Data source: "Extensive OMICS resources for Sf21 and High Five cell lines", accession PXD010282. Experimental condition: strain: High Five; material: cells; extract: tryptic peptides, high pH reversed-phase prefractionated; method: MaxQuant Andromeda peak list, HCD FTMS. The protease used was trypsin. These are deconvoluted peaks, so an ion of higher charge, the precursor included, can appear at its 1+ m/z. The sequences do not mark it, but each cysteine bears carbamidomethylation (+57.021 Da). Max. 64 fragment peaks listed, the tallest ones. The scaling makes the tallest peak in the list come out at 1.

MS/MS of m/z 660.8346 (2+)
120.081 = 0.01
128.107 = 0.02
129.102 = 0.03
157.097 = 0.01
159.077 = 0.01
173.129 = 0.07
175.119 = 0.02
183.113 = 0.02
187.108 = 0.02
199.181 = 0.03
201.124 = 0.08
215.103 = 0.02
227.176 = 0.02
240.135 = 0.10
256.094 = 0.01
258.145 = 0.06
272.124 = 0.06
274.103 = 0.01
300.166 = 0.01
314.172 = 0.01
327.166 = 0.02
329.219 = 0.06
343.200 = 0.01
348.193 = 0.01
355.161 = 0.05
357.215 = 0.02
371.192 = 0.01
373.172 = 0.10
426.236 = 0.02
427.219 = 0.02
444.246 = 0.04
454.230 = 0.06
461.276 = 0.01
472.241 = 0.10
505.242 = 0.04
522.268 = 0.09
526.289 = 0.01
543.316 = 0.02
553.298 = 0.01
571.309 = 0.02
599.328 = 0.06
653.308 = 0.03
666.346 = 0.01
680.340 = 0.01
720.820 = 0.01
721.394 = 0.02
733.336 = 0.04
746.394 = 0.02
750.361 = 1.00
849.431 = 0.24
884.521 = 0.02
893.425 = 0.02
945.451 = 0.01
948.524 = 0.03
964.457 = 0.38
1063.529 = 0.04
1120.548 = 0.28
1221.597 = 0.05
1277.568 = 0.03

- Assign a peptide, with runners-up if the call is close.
  VTGVDVPMPYSR, 99%

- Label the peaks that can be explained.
  750.36 y6; 964.46 y8; 1120.55 y10; 849.43 y7; 472.24 b5; 240.14 b3-H2O; 373.17 internal TGVD; 522.27 y4; 201.12 b2; 173.13 a2; 454.23 b5-H2O; 329.22 a4; 258.15 b3; 272.12 internal GVD; 1221.60 y11; 505.24 y4-NH3; 444.25 a5; 1063.53 y9; 733.34 y6-NH3; 129.10 internal GV-CO; 653.31 y5; 175.12 y1; 183.11 b2-H2O; 215.10 internal VD; 543.32 a6; 357.22 b4; 571.31 b6; 187.11 internal VD-CO; 159.08 internal TG; 371.19 internal GVDV; 157.10 internal GV; 314.17 internal VDV; 553.30 b6-H2O

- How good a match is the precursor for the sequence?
  Taking 660.8345 as the calculated m/z, the error equals +0.2 ppm.

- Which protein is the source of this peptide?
  Pyruvate dehydrogenase E1 component subunit beta (LOC113496524, A0A7E5VTA1, Trichoplusia ni), residues 325 to 336.

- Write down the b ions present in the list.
  b2, b3, b4, b5 and b6.